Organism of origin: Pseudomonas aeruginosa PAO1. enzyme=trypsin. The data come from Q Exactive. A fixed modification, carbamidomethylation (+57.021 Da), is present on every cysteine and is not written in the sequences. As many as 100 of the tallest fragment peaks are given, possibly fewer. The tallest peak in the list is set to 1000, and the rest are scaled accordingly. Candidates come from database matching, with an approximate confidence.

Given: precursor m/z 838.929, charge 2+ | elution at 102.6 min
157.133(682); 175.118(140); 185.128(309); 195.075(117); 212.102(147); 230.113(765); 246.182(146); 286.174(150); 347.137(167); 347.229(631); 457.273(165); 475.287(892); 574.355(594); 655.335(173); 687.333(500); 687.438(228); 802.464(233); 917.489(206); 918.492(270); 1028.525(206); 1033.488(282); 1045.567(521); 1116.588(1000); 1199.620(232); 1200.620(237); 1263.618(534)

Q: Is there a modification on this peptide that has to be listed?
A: Yes (oxidation on M5).

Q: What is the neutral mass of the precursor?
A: In daltons, 1675.843, from (m/z − 1.00728) × 2.

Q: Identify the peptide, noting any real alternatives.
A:
1) ALTQM[Oxidation]AQDDIVQTVK, probability 0.99

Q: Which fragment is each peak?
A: 246.182 -> y2, 347.229 -> y3, 475.287 -> y4, 574.355 -> y5, 687.438 -> y6, 802.464 -> y7, 917.489 -> y8, 1045.567 -> y9, 1116.588 -> y10, 1263.618 -> y11, 185.128 -> b2, 286.174 -> b3, 457.273 -> y4-H2O, 1028.525 -> y9-NH3, 1199.620 -> y11-CH4SO, 687.333 -> y12-H2O 2+, 157.133 -> a2, 212.102 -> int TQ-H2O, 230.113 -> int TQ, 347.137 -> int QM[Oxidation]A, 1200.620 -> y11-CH4SO isotope